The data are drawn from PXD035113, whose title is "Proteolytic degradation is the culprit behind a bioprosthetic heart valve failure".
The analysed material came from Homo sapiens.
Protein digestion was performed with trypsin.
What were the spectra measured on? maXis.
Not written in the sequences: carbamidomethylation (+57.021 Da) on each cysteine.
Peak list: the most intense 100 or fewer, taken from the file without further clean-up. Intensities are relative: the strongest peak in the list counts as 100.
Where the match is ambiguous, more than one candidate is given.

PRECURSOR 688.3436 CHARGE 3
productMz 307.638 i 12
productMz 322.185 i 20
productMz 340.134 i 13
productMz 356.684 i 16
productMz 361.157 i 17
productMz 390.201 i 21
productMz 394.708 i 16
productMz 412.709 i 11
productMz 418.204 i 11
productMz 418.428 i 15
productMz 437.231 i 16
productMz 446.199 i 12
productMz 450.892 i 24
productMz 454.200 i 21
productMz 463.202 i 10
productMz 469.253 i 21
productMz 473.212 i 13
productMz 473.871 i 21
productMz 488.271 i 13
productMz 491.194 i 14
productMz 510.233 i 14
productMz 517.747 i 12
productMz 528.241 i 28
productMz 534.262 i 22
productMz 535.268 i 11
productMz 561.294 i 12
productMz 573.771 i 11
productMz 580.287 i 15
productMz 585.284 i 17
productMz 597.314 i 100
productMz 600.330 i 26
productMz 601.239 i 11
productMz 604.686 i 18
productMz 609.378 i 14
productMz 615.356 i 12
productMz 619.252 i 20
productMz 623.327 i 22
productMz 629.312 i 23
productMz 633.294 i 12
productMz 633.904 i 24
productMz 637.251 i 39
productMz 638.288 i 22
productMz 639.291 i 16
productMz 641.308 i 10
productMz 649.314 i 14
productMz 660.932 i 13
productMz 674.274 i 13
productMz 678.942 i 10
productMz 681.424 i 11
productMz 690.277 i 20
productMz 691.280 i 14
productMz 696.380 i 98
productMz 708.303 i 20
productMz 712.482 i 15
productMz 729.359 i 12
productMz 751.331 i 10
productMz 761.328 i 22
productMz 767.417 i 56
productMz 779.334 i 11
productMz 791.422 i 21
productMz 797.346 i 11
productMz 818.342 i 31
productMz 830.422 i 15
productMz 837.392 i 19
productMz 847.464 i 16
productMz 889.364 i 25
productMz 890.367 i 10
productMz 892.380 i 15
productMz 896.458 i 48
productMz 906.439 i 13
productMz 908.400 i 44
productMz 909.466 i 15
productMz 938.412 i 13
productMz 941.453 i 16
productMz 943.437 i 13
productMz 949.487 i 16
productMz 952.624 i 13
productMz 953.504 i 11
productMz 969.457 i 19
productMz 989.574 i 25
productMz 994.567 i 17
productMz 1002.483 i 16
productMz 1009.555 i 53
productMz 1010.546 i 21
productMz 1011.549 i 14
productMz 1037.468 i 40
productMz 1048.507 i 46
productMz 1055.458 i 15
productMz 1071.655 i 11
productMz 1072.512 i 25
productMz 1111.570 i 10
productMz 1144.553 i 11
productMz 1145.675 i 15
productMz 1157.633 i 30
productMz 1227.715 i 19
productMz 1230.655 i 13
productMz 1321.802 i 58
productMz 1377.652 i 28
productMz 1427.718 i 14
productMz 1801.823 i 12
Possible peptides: {"QMTFEAQAFLEAVQFFR": "98%"}
Molecular formula: C96H139N23O26S | Mass error: +5.2 ppm | Bond coverage: 10 of 16 | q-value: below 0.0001 | Taxon: Homo sapiens
Ion assignments: 597.314: y(4) | 696.380: y(5) | 767.417: y(6) | 1009.555: y(8) | 896.458: y(7) | 637.251: b(5) | 818.342: b(7)-H2O | 390.201: int(FLE) | 469.253: y(3) | 708.303: b(6) | 322.185: y(2) | 690.277: b(6)-H2O | 619.252: b(5)-H2O | 361.157: b(3) | 580.287: y(4)-NH3 | 691.280: b(6)-H2O iso1 | 491.194: b(4)-NH3 | 418.204: int(AQAF)